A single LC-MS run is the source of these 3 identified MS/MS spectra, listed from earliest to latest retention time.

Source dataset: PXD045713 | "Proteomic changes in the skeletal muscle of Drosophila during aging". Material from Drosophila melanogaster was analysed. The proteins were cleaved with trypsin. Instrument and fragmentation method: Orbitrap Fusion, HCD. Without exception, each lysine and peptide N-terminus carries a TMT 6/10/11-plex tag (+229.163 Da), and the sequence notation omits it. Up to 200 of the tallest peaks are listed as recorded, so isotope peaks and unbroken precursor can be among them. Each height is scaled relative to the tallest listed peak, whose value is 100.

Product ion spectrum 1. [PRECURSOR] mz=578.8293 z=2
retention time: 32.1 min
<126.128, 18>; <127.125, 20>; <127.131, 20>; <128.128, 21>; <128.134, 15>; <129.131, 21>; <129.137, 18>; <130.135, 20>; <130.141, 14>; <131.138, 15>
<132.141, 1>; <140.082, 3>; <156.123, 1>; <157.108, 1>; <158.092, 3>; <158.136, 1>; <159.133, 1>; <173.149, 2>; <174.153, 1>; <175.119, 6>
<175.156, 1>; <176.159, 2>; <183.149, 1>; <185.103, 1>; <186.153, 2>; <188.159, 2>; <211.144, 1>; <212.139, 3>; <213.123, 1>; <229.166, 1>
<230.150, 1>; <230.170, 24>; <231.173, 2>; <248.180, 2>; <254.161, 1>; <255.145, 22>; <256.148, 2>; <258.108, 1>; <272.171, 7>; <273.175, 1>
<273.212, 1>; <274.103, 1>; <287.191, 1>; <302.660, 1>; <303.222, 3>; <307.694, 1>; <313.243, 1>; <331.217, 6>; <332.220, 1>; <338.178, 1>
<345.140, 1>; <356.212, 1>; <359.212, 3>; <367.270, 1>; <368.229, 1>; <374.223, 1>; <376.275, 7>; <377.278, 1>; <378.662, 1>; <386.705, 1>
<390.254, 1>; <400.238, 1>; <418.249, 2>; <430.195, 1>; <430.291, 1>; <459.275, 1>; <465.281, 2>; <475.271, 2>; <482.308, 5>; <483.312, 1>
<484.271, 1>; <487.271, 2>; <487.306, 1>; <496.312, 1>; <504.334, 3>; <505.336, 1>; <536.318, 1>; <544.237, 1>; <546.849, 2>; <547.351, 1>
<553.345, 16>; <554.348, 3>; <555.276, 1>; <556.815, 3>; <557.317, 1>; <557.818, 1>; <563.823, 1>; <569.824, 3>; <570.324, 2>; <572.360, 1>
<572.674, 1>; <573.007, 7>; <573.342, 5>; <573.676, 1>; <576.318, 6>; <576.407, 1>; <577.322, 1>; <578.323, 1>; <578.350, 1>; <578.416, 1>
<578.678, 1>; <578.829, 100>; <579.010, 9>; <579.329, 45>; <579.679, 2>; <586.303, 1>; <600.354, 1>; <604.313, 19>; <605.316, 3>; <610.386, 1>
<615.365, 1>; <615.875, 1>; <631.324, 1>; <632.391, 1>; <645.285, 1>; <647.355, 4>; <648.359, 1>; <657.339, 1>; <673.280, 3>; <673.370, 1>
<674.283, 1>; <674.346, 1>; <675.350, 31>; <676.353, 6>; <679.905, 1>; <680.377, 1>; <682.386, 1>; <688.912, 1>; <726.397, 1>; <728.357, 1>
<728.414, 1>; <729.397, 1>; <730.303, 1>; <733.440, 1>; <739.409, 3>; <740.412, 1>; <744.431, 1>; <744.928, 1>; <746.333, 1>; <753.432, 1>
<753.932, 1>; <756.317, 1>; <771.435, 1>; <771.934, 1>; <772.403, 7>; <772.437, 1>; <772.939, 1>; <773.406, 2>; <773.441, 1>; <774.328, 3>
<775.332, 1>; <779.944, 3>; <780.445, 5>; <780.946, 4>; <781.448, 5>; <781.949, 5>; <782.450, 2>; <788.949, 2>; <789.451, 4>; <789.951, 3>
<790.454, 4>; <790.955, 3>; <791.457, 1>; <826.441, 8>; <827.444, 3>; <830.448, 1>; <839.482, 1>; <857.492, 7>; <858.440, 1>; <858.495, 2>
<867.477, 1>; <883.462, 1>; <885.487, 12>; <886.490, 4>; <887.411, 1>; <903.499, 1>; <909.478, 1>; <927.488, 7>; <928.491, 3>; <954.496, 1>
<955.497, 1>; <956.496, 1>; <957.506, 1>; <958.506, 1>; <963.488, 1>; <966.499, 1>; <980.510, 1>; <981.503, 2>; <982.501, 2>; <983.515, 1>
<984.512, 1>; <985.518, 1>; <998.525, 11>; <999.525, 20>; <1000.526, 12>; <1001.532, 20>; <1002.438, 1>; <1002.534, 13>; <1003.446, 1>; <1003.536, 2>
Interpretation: TSGEAPLPR, confident
Peak identities: y1 (175.119), y2 (272.171), y4 (482.308), y5 (553.345), y6 (682.386), y7 (739.409), y8 (826.441), b1 (331.217), b2 (418.249), b3 (475.271), b4 (604.313), b5 (675.350), b6 (772.403), b7 (885.487), y1-H2O (157.108), y1-NH3 (158.092), y2-H2O (254.161), y2-NH3 (255.145), y3-NH3 (368.229), y4-NH3 (465.281), y5-NH3 (536.318), b2-H2O (400.238), b4-H2O (586.303), b5-H2O (657.339), b7-H2O (867.477), a1 (303.222), a2 (390.254), a4 (576.318), a5 (647.355), a7 (857.492), parent-H2O++ (569.824), parent++ (578.829), int PL-CO (183.149), int PL (211.144), int GEA (258.108), int SGE (274.103), int SGEA (345.140), intact tag (230.170), reporter (126.128), reporter (127.125), reporter (127.131), reporter (128.128), reporter (128.134), reporter (129.131), reporter (129.137), reporter (130.135), reporter (130.141), reporter (131.138), reporter 13C (132.141), intact tag 13C (231.173), y2-NH3 13C (256.148), y2 13C (273.175), b1 13C (332.220), y4 13C (483.312), y5 13C (554.348), parent-H2O++ 13C (570.324), a4 13C (577.322), parent++ 13C (579.329), b4 13C (605.316), a5 13C (648.359), b5 13C (676.353), y7 13C (740.412), b6 13C (773.406), y8 13C (827.444), a7 13C (858.495), b7 13C (886.490)

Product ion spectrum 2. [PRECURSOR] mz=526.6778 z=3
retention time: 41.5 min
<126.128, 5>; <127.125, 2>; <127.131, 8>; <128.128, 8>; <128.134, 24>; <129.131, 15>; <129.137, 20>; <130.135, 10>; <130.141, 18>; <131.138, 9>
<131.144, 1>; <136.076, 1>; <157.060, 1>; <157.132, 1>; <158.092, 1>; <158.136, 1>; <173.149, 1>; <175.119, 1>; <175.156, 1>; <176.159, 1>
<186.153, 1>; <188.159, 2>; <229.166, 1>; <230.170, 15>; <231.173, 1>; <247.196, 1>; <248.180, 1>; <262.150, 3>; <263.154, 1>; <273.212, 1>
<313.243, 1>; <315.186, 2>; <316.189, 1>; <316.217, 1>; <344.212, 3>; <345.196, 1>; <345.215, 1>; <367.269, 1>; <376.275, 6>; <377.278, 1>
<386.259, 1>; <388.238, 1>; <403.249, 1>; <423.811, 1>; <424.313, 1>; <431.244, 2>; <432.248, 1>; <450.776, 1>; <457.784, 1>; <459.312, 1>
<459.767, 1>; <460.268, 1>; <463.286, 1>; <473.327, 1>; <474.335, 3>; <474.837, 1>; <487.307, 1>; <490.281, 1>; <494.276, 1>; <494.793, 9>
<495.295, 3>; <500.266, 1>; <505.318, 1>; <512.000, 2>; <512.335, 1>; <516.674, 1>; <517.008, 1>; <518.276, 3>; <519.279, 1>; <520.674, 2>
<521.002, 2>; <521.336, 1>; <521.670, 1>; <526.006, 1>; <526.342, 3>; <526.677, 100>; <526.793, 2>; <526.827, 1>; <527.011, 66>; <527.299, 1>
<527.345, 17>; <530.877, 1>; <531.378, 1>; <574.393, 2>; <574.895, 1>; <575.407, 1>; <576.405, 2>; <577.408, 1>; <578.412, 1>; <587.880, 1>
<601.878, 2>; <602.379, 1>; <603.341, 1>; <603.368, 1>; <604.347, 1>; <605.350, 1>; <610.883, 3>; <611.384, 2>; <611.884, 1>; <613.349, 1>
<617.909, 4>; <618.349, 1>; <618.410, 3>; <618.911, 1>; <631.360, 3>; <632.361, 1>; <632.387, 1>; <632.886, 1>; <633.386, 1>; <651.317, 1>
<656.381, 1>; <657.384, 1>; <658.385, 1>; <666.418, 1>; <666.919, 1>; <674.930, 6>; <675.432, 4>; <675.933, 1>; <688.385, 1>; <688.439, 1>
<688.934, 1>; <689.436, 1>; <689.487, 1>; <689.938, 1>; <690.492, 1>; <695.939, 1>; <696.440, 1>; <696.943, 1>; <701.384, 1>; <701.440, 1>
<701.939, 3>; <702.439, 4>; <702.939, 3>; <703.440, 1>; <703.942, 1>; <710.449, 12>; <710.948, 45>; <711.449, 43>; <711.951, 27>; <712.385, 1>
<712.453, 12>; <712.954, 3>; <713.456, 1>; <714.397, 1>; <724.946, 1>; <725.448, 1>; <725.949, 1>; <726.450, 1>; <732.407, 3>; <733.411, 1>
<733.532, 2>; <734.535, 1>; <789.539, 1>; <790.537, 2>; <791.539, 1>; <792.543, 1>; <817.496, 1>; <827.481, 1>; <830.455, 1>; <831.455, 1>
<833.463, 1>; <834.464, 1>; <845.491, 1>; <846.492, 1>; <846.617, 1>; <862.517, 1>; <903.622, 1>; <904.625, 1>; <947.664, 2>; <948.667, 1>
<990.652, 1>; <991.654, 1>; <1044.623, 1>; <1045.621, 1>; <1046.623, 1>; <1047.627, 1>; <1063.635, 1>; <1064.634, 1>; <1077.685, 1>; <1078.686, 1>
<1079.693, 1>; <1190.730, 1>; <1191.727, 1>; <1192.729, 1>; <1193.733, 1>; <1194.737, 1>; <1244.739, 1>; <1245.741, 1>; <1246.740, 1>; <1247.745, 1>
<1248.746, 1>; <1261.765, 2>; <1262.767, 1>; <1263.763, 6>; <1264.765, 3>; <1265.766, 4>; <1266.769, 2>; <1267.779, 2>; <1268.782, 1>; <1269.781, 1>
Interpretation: NSSITIKK, confident
Peak identities: y1 (376.275), y2 (733.532), y2++ (367.269), y3 (846.617), y3++ (423.811), y4 (947.664), y4++ (474.335), y5++ (530.877), y6++ (574.393), y7++ (617.909), b1 (344.212), b2 (431.244), b3 (518.276), b4 (631.360), b5 (732.407), b6 (845.491), b7++ (601.878), b3-H2O (500.266), b4-H2O (613.349), b5-H2O (714.397), b6-H2O (827.481), a1 (316.217), a2 (403.249), a3 (490.281), a4 (603.368), a6 (817.496), parent-H2O+++ (520.674), parent-NH3+++ (521.002), parent+++ (526.677), intact tag (230.170), reporter (126.128), reporter (127.125), reporter (127.131), reporter (128.128), reporter (128.134), reporter (129.131), reporter (129.137), reporter (130.135), reporter (130.141), reporter (131.138), reporter (131.144), intact tag 13C (231.173), b1 13C (345.215), y1 13C (377.278), y3++ 13C (424.313), b2 13C (432.248), y4++ 13C (474.837), b3 13C (519.279), parent-NH3+++ 13C (521.336), parent-NH3+++ 13C2 (521.670), parent+++ 13C (527.011), parent+++ 13C2 (527.345), y5++ 13C (531.378), y6++ 13C (574.895), b7++ 13C (602.379), y7++ 13C (618.410), y7++ 13C2 (618.911), b4 13C (632.361), b5 13C (733.411), y2 13C (734.535), b6 13C (846.492), y4 13C (948.667)

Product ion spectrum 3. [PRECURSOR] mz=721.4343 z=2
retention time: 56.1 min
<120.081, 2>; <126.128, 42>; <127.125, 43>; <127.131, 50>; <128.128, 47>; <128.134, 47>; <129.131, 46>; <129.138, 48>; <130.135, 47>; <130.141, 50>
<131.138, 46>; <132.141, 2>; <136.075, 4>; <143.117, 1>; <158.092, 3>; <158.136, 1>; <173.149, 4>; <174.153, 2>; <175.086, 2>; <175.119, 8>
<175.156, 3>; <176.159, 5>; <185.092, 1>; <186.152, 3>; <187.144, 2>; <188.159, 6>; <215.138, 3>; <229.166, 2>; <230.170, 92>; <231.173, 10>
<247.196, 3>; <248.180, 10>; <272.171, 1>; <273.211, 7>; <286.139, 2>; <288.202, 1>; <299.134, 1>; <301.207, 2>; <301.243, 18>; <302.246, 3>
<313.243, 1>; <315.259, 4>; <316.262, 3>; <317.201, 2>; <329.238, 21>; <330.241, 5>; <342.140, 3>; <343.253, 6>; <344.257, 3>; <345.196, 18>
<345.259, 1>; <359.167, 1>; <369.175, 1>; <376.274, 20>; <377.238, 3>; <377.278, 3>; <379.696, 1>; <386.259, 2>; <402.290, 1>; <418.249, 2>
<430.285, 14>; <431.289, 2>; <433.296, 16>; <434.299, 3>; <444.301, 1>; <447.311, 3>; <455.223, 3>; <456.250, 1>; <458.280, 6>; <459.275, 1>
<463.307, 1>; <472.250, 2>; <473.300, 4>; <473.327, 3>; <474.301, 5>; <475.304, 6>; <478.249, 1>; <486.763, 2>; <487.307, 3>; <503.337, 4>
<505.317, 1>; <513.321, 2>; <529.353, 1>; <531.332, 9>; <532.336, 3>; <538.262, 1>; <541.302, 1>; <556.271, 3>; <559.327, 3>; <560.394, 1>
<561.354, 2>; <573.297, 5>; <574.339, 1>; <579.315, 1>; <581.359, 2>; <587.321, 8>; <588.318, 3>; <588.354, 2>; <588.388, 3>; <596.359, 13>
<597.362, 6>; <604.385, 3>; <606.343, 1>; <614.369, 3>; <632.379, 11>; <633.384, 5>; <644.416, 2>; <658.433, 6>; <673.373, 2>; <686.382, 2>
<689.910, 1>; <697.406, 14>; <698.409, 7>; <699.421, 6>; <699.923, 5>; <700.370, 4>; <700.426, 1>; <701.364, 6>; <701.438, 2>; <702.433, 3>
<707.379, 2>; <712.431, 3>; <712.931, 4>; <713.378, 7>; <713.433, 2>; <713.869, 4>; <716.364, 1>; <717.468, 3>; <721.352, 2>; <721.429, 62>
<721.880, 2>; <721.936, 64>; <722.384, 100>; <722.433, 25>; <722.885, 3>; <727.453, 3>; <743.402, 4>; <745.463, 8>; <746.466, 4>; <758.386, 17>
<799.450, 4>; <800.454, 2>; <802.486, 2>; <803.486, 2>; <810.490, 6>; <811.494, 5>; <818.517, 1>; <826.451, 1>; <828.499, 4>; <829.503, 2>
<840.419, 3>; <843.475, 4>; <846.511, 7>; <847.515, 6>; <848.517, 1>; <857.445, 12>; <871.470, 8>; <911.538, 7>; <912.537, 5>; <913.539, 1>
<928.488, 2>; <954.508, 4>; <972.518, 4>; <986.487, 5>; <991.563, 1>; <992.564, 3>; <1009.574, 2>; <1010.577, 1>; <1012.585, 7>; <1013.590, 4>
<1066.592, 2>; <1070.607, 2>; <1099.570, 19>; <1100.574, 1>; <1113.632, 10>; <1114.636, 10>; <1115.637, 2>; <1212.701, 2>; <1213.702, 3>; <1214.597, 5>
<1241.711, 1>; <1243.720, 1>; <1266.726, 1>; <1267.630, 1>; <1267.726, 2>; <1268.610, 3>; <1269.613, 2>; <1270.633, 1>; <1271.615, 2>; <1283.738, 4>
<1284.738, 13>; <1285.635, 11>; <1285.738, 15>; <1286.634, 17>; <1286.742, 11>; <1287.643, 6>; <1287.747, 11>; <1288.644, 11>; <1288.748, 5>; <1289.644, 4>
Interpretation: VTTTLTYGK, confident
Peak identities: y1 (376.274), y2 (433.296), y3 (596.359), y4 (697.406), y5 (810.490), y6 (911.538), y7 (1012.585), y8 (1113.632), b1 (329.238), b2 (430.285), b3 (531.332), b4 (632.379), b5 (745.463), b6 (846.511), b7 (1009.574), b8 (1066.592), b3-H2O (513.321), b4-H2O (614.369), b5-H2O (727.453), b6-H2O (828.499), b7-H2O (991.563), a1 (301.243), a2 (402.290), a3 (503.337), a4 (604.385), a5 (717.468), a6 (818.517), parent-H2O++ (712.431), parent++ (721.429), imm Y (136.075), intact tag (230.170), reporter (126.128), reporter (127.125), reporter (127.131), reporter (128.128), reporter (128.134), reporter (129.131), reporter (129.138), reporter (130.135), reporter (130.141), reporter (131.138), reporter 13C (132.141), intact tag 13C (231.173), a1 13C (302.246), b1 13C (330.241), y1 13C (377.278), b2 13C (431.289), y2 13C (434.299), b3 13C (532.336), y3 13C (597.362), b4 13C (633.384), y4 13C (698.409), parent-H2O++ 13C (712.931), parent-H2O++ 13C2 (713.433), parent++ 13C (721.936), parent++ 13C2 (722.433), b5 13C (746.466), y5 13C (811.494), b6-H2O 13C (829.503), b6 13C (847.515), b6 13C2 (848.517), y6 13C (912.537), y6 13C2 (913.539), b7 13C (1010.577), y7 13C (1013.590), y8 13C (1114.636), y8 13C2 (1115.637)